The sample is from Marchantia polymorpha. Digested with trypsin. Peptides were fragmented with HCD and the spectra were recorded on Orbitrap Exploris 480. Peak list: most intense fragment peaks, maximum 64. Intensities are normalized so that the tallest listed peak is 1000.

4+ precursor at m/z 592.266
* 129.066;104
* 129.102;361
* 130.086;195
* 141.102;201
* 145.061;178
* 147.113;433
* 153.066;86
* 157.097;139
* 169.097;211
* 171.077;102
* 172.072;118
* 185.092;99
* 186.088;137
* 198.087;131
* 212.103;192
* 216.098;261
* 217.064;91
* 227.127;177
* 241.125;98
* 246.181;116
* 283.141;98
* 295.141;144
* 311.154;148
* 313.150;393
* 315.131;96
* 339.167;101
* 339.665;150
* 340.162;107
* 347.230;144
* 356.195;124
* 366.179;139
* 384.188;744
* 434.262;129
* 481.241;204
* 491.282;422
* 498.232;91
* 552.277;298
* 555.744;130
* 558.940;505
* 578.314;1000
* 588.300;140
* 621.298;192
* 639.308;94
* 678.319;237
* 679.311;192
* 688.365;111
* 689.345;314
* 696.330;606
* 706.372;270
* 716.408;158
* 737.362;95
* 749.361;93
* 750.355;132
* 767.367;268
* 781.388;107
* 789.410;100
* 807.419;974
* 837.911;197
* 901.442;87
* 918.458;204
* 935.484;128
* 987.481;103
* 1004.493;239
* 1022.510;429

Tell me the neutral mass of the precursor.
It comes to 2365.035 Da, via (m/z − 1.00728) × 4.

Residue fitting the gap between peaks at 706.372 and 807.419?
The gap amounts to 101.047; the matching residue is threonine (T) at residue mass 101.048.

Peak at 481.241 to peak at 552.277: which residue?
Gap: 71.036 | Match: alanine (A) | Residue mass: 71.037

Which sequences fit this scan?
APNTPASGANGDGSM[Oxidation]SQTQSGSTVK
Reliability: very likely

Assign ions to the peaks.
129.066 → int(GA)
129.102 → y1-H2O
130.086 → y1-NH3
141.102 → a2
145.061 → int(SG)
147.113 → y1
169.097 → b2
172.072 → int(NG)
186.088 → int(AN)
198.087 → int(NT-H2O)
212.103 → int(PN)
216.098 → int(NT)
246.181 → y2
283.141 → b3
295.141 → int(PNT-H2O)
313.150 → int(PNT)
347.230 → y3
356.195 → a4
366.179 → b4-H2O
384.188 → b4
434.262 → y4
481.241 → b5
491.282 → y5
498.232 → int(PASGAN)
552.277 → b6
578.314 → y6
621.298 → b7-H2O
639.308 → b7
678.319 → b8-H2O
679.311 → b8-NH3
688.365 → y7-H2O
689.345 → y7-NH3
696.330 → b8
706.372 → y7
749.361 → b9-H2O
767.367 → b9
789.410 → y8-H2O
807.419 → y8
918.458 → y9-NH3
935.484 → y9
1004.493 → y10-H2O
1022.510 → y10

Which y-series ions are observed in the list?
y1, y2, y3, y4, y5, y6, y7, y8, y9 and y10.

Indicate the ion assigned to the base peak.
m/z 578.314 is y6: the last 6 residues (SGSTVK), charge 1+.

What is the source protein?
Protease 1 (P15636, Achromobacter lyticus), residues 287 to 311.